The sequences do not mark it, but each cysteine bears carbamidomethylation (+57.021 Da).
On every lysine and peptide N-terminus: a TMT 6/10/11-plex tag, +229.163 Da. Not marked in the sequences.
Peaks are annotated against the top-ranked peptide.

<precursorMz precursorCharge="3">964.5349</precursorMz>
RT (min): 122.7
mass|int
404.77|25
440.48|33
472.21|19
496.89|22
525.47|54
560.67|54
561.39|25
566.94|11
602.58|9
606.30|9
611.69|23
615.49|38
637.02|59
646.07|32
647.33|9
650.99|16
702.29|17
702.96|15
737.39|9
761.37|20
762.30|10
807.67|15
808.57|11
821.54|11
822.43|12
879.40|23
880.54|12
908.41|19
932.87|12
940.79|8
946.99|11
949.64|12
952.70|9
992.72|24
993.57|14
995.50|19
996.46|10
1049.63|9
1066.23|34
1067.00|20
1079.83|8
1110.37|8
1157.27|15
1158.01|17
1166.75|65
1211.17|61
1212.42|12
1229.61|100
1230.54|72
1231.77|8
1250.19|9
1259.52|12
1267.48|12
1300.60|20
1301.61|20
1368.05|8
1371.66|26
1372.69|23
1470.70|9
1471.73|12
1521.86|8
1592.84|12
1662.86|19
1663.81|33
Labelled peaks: 440.48 -> b7++ | 472.21 -> b2 | 496.89 -> b8++ | 525.47 -> b9++ | 566.94 -> y9++ | 615.49 -> y10++ | 647.33 -> y4 | 650.99 -> y11++ | 737.39 -> b5 | 807.67 -> y24+++ | 821.54 -> y6 | 879.40 -> b7 | 908.41 -> y7 | 940.79 -> b18-NH3++ | 992.72 -> b19++ or b8 | 995.50 -> y8 | 996.46 -> y8 13C | 1049.63 -> b9 | 1079.83 -> b21++ | 1166.75 -> b23++ | 1229.61 -> y10 | 1230.54 -> y10 13C | 1267.48 -> y25++ | 1300.60 -> y11 | 1301.61 -> y11 13C | 1371.66 -> y12 | 1372.69 -> y12 13C | 1470.70 -> y13 | 1662.86 -> b16
Possible peptides: {"ELPPAAAIGATSLVAAPHSSSSSPSK": 0.99}
Molecular formula: C121[13C]8H213N31[15N]2O41
Intensity explained: 52%
Bonds covered: 17 of 25
Protein match: GTPase-activating protein and VPS9 domain-containing protein 1 (GAPVD1, Q14C86)
Location: 928-953
Taxon: Homo sapiens
Observed mass: 2890.583 Da
Order not shown by the fragments: P3-A5, A10-L13, P24-K26

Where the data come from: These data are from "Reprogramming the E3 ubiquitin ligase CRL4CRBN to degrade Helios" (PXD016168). The analysed material came from Homo sapiens. Sample details: run type: fraction series; strain: Jurkat; material: cells; health: T-cell acute lymphoblastic leukemia cell line; time: 4 hours; tmt channels: vehicle (DMSO) x3, ALV1 1 µM, ALV2 1 µM; fraction: 4. Protease for the digest: trypsin. Mass spectrometer Orbitrap Fusion Lumos, fragmentation CID. Fragment tolerance: 0.5 m/z.